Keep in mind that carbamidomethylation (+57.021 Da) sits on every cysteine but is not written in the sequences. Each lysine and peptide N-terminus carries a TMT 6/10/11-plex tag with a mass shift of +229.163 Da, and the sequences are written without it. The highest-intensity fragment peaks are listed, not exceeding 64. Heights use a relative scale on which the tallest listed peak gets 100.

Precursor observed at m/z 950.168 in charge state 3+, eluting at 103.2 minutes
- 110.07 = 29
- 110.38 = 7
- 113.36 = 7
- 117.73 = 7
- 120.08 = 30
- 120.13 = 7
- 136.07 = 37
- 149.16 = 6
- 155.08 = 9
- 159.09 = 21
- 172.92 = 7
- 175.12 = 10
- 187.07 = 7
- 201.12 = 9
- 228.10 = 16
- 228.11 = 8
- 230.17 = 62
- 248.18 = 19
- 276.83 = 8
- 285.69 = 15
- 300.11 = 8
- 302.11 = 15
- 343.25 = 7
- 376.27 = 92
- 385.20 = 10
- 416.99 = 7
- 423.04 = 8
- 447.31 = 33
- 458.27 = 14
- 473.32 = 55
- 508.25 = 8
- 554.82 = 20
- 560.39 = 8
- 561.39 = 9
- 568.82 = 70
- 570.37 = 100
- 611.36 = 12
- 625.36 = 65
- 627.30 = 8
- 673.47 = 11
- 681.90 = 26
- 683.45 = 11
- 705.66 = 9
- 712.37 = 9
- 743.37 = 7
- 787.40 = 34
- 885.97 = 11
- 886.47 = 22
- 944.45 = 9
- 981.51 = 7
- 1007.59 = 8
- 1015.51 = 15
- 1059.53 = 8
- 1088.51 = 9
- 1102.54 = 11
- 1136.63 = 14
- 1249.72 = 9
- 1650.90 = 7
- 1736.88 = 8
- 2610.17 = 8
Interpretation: AKYWELIYEDCMDLIAK
Reliability: confident, 99%
Modified residues: only the fixed ones; Elemental formula: C123[13C]12H209N24[15N]3O35S2; Bonds covered: 8 of 16; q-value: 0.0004; Measured neutral mass: 2847.482 Da
Fragment ions: 136.07 -> immonium Y, 159.09 -> immonium W, 230.17 -> whole tag, 376.27 -> y1, 447.31 -> y2, 560.39 -> y3, 568.82 -> b5^2+, 625.36 -> b6^2+, 673.47 -> y4, 681.90 -> b7^2+, 1007.59 -> b4, 1088.51 -> b13^2+, 1136.63 -> b5, 1249.72 -> b6

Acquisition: The sample is from Mus musculus. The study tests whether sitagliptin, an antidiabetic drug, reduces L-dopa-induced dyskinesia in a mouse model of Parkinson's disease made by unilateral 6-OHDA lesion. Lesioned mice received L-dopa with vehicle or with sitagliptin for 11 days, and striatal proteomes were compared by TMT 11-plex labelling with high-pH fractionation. Sample details: run type: fraction series; material: striatum; mixed conditions: vehicle + L-dopa and sitagliptin + L-dopa; fraction: fraction 11. Proteins were cut into peptides with trypsin. Acquisition: HCD on Orbitrap Exploris 240.